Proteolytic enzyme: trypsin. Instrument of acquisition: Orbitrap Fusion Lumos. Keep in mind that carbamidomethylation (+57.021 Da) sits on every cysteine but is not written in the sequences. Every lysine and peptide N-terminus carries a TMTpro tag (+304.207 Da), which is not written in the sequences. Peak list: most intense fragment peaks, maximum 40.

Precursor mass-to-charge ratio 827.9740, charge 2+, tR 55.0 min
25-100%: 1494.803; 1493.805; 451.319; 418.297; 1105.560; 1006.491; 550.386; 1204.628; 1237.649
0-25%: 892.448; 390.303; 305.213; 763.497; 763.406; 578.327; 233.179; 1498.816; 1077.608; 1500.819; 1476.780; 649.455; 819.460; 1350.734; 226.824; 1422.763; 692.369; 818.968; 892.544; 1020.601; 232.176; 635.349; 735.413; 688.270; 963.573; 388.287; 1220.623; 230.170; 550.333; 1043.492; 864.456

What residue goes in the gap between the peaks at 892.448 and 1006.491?
gap=114.043; residue=asparagine (N); residue mass=114.043

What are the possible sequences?
ICGGAENVVK
Probability: 0.99

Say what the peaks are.
cleaved tag 305.213
a1 390.303
b1 418.297
y1 451.319
a2 550.333
y2 550.386
b2 578.327
b3 635.349
y3 649.455
b4 692.369
a5 735.413
b5 763.406
y4 763.497
precursor-18^2 818.968
precursor-17^2 819.460
a6 864.456
b6 892.448
y5 892.544
y6 963.573
b7 1006.491
y7 1020.601
b8 1105.560
b9 1204.628
y9-17 1220.623
y9 1237.649

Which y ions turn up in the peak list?
y1, y2, y3, y4, y5, y6, y7 and y9.

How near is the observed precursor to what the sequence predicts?
m/z calculated: 827.9757. Resulting error: -2.1 ppm.